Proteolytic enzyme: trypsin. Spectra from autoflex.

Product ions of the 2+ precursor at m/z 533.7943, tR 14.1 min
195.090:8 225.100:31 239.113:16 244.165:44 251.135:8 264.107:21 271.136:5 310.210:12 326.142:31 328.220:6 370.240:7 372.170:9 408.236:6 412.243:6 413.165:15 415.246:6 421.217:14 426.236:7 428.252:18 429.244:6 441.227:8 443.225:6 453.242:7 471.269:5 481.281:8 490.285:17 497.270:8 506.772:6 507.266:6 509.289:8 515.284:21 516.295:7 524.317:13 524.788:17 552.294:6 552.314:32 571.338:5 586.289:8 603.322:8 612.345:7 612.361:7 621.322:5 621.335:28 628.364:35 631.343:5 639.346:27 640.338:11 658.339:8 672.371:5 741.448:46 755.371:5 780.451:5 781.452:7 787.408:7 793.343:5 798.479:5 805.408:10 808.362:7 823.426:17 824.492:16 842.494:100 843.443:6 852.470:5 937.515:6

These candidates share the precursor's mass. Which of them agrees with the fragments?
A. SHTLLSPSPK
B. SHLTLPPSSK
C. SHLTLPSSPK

Choice A, SHTLLSPSPK. The b and y ions that match come to 12 for A, 6 for B and 8 for C.

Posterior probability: 0.99
Assignments:
b2 225.100
int HT 239.113
y2 244.165
b3 326.142
b4-H2O 421.217
y4 428.252
y9-H2O++ 481.281
y9++ 490.285
y5-H2O 497.270
y5 515.284
a5 524.317
parent-H2O++ 524.788
b5 552.314
b6-H2O 621.335
y6 628.364
b6 639.346
y7 741.448
b8-H2O 805.408
b8 823.426
y8-H2O 824.492
y8 842.494